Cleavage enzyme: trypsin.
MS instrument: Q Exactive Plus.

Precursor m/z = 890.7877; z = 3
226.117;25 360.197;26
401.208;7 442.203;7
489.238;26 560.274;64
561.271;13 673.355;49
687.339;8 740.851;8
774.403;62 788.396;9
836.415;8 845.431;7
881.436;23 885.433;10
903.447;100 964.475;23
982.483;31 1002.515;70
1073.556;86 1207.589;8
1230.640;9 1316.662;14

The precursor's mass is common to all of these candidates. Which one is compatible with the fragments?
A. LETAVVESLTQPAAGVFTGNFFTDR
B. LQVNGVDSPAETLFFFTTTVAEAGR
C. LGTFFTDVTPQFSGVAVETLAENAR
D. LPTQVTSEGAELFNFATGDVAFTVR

The peptide is LGTFFTDVTPQFSGVAVETLAENAR (C). Matches (b and y ions) = 0 for A, 1 for B, 12 for C and 0 for D.

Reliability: 99%
Peak labels: int. PQ = 226.117, y3 = 360.197, y4 = 489.238, y5 = 560.274, y6 = 673.355, y7 = 774.403, y16-NH3++ = 836.415, b8 = 881.436, y8-H2O = 885.433, y8 = 903.447, b9-H2O = 964.475, b9 = 982.483, y9 = 1002.515, y10 = 1073.556, b11 = 1207.589, y13 = 1316.662